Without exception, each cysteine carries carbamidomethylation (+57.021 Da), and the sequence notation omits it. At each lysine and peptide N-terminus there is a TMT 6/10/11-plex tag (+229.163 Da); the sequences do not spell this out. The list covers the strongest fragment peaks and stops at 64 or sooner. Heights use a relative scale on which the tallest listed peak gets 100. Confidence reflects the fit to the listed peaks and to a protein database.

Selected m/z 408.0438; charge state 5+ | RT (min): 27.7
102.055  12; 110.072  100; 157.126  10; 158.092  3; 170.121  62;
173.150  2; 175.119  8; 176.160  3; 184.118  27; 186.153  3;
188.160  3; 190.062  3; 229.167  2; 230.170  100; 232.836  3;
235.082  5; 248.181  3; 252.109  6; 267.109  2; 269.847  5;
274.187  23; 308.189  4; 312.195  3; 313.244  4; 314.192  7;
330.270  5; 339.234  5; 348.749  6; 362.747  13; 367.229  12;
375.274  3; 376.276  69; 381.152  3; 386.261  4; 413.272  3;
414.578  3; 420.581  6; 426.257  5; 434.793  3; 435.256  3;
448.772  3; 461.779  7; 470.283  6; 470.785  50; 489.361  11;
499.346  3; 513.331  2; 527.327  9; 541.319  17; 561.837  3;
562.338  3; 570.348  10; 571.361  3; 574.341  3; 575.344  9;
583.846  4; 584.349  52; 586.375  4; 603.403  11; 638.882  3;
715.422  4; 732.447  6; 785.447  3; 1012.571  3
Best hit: HKTDLNHENLK
Certainty: firm
Other contenders: none found
Mods: only the fixed ones; Formula: C81[13C]12H153N22[15N]3O25; Calculated mass: 2035.1783 Da; Error: +2.1 ppm; Bonds covered: 10 of 10; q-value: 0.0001; Protein: Creatine kinase M-type (Ckm, P07310); Organism: Mus musculus; Observed mass: 2035.183 Da; Order taken from the database: none
Peaks accounted for: 110.072 [immonium H], 230.170 [intact tag], 376.276 [y1], 584.349 [b6²⁺], 470.785 [b4²⁺], 184.118 [b1²⁺], 362.747 [b2²⁺], 102.055 [immonium E], 367.229 [b1], 489.361 [y2], 603.403 [y3], 527.327 [b5²⁺], 575.344 [b6-H2O²⁺], 314.192 [b4³⁺], 461.779 [b4-H2O²⁺], 732.447 [y4], 252.109 [int. NH], 339.234 [a1], 586.375 [y3-NH3], 715.422 [y4-NH3], 435.256 [y5²⁺], 413.272 [b3²⁺], 381.152 [int. NHE], 574.341 [int. KTD], 267.109 [int. HE]

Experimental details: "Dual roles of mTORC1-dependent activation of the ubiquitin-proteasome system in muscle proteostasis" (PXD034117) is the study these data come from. Derived from Mus musculus. The sample: material: skeletal muscle. Cleavage enzyme: trypsin. Instrument = Q Exactive HF.